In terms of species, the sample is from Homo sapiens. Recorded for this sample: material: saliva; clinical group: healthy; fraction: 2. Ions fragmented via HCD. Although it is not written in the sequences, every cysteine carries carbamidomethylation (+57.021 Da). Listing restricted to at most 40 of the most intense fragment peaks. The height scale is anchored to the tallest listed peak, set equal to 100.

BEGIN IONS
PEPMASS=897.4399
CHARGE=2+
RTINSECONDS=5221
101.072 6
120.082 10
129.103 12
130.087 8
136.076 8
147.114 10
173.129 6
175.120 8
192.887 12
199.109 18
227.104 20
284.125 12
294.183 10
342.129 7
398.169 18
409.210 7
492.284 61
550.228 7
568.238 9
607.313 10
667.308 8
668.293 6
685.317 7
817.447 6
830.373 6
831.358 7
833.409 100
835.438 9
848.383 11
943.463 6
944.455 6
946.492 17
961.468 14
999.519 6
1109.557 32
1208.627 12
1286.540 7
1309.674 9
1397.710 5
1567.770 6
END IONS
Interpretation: PEGNSTVYIPEDPTFK 99%
Calculated monoisotopic mass: 1792.8519 Da
Error: +7.4 ppm
Explained intensity: 84%
Cleavages seen: 12 of 15
From protein: Ammonium transporter Rh type C (RHCG, Q9UBD6)
Protein positions: 439-454
Species: Homo sapiens
Observed mass: 1792.865 Da
Order not fixed by the main ion series: P1-E2, P10-E11, P13-T14
Labelled peaks: 147.114 y(1) | 294.183 y(2) | 492.284 y(4) | 607.313 y(5) | 833.409 y(7) | 946.492 y(8) | 1109.557 y(9) | 1208.627 y(10) | 1309.674 y(11) | 1567.770 y(14) | 227.104 b(2) | 284.125 b(3) | 398.169 b(4) | 685.317 b(7) | 848.383 b(8) | 961.468 b(9) | 129.103 y(1)-H2O | 130.087 y(1)-NH3 | 568.238 b(6)-H2O | 667.308 b(7)-H2O | 668.293 b(7)-NH3 | 830.373 b(8)-H2O | 831.358 b(8)-NH3 | 943.463 b(9)-H2O | 199.109 a(2) | 342.129 int. PED | 120.082 immonium F | 136.076 immonium Y